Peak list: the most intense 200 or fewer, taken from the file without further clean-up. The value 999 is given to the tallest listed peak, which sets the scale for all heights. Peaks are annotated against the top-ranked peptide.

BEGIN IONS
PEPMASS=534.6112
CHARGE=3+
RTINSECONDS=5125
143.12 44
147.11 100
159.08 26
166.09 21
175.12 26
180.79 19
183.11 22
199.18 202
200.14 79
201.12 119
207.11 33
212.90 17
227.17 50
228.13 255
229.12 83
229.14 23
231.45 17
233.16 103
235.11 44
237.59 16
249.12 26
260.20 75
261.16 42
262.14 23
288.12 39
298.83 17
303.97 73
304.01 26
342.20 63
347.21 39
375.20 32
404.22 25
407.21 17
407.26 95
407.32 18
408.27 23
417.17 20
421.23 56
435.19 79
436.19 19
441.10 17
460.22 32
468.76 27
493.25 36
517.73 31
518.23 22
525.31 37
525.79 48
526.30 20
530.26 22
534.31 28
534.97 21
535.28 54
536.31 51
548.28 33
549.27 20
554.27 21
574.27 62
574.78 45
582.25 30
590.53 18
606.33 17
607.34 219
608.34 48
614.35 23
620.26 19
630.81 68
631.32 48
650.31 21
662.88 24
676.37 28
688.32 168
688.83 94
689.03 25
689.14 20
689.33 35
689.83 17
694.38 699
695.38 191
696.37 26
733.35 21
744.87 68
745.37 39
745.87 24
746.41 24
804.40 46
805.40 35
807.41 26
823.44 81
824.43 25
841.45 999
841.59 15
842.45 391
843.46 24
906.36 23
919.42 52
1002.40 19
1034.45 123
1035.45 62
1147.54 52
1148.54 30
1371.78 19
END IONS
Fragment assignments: 147.11 y1; 199.18 a2; 227.17 b2; 262.14 y2; 342.20 b3; 460.22 y7 2+; 517.73 y8 2+; 518.23 y8 2+ isotope; 530.26 y4-NH3; 574.27 y9 2+; 574.78 y9 2+ isotope; 606.33 b10 2+; 630.81 y10 2+; 631.32 y10 2+ isotope; 688.32 y11 2+; 688.83 y11 2+ isotope; 689.33 y11 2+ 2nd isotope; 689.83 y11 2+ 3rd isotope; 733.35 y5; 744.87 y12 2+; 745.37 y12 2+ isotope; 745.87 y12 2+ 2nd isotope; 804.40 y6; 805.40 y6 isotope; 919.42 y7; 1034.45 y8; 1035.45 y8 isotope; 1147.54 y9; 1148.54 y9 isotope
Top hit: ILDLIDDAWREDK (very strong, 99%)
Modified residues: none
Calculated monoisotopic mass: 1600.8097 Da
Species: Bos taurus
Precursor neutral mass: 1600.812 Da
Order taken from the database: W9-R10

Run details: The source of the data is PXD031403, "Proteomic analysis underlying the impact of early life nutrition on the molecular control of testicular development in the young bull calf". Species of origin: Bos taurus. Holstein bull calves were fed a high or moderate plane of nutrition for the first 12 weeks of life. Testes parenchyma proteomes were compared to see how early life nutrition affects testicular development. The sample: material: testes parenchyma. Cleaved with trypsin. For these measurements the instrument was Q Exactive and fragmentation was done by HCD.